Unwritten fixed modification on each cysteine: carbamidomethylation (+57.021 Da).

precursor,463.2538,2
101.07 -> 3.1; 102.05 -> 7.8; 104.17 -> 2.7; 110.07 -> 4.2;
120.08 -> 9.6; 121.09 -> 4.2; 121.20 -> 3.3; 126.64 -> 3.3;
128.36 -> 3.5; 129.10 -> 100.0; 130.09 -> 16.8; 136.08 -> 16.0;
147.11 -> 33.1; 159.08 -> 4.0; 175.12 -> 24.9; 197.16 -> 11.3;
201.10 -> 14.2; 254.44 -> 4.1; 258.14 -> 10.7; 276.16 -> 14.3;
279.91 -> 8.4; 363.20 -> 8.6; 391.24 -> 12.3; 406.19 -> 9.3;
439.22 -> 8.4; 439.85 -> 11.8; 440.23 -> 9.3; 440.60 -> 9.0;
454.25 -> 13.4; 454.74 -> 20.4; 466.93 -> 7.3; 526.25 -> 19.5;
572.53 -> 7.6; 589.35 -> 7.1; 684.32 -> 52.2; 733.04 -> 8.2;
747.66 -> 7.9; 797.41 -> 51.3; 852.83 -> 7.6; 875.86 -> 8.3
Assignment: KLSASYEK
ID confidence: 99%
Formula: C41H68N10O14 | Theoretical neutral mass: 924.4916 Da | Observed mass: 924.493 Da | Stretches of unproven order: S3-A4
What each peak is:
m/z 102.05: imm E
m/z 129.10: y1-H2O
m/z 130.09: y1-NH3
m/z 136.08: imm Y
m/z 147.11: y1
m/z 159.08: SA internal
m/z 258.14: y2-H2O
m/z 276.16: y2
m/z 439.22: y3
m/z 454.25: precursor-H2O++
m/z 454.74: precursor-NH3++
m/z 526.25: y4
m/z 684.32: y6
m/z 797.41: y7

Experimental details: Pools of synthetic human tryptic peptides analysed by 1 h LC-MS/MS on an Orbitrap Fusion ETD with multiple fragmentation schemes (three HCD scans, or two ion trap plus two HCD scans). The sample: run type: standard. Peptides were fragmented with HCD. Origin: chemical peptide synthesis.